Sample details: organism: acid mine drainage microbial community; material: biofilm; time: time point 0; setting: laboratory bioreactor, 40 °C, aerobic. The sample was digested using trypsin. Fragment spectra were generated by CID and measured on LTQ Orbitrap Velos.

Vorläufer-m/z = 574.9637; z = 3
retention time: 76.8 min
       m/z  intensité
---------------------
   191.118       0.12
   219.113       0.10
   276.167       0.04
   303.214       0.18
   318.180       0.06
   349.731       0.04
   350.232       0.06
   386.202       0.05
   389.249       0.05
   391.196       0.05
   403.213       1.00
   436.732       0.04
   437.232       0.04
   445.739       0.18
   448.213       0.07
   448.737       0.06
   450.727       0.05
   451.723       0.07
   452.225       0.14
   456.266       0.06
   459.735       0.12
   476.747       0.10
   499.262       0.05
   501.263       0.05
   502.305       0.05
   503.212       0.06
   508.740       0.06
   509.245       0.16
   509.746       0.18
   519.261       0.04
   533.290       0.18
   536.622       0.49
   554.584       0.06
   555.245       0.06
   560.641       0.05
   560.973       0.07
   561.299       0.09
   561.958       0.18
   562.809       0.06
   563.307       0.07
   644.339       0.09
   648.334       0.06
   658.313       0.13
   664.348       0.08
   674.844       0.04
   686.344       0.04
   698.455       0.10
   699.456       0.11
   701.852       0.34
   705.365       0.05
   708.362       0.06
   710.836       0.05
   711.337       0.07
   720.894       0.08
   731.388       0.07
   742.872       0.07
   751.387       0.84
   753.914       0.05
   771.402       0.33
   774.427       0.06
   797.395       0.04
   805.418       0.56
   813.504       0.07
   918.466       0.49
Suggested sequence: N[Deamidated]TGRLDLFPEFEKR
Confidence: 0.85
Other contenders: other - 0.15
PTMs: deamidation on N1 | Chemical formula: C77H119N21O24 | Precursor error: -2.6 ppm | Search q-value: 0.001 | Precursor neutral mass: 1721.869 Da
Marked peaks:
y2 303.214
y5 708.362
y6 805.418
y6^2+ 403.213
y7^2+ 476.747
y8^2+ 533.290
y13^3+ 536.622
b6 658.313
b7 771.402
b7^2+ 386.202
b8 918.466
b8^2+ 459.735
b12^2+ 710.836
b8-18^2+ 450.727
b9-18^2+ 499.262
PEFE internal 503.212
b12^2+ M+1 711.337